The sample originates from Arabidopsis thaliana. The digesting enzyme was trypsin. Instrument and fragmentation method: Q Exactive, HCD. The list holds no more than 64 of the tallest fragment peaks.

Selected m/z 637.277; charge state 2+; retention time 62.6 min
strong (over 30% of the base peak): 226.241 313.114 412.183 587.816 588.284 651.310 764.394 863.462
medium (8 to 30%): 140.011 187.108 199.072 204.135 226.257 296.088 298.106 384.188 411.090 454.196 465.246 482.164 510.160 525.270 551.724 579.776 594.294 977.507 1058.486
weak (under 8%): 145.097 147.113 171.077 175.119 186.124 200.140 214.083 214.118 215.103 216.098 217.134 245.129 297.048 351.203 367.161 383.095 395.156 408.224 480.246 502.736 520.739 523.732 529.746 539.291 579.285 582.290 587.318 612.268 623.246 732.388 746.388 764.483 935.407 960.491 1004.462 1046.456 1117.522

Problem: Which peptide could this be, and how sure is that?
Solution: {"S(ph)ENVLGEGGFGK": "99%"}

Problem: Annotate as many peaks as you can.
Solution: y1+ 147.113 | y2+ 204.135 | y3+ 351.203 | y4+ 408.224 | y5+ 465.246 | y6+ 594.294 | y7+ 651.310 | y8+ 764.394 | y9+ 863.462 | y10+ 977.507 | b2+ 297.048 | b3+ 411.090 | b4+ 510.160 | b5+ 623.246 | y2-H2O+ 186.124 | y2-NH3+ 187.108 | y8-H2O+ 746.388 | b2-H3PO4+ 199.072 | b3-H3PO4+ 313.114 | b4-H3PO4+ 412.183 | b5-H3PO4+ 525.270 | b6-H3PO4+ 582.290 | a1+ 140.011 | a3+ 383.095 | a4+ 482.164 | parent-H3PO4++ 588.284 | internal-NV 214.118

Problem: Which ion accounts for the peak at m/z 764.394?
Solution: The m/z 764.394 peak is y8+, meaning the last 8 residues (LGEGGFGK), charge 1+.

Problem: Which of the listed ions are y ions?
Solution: y1, y2, y3, y4, y5, y6, y7, y8, y9 and y10.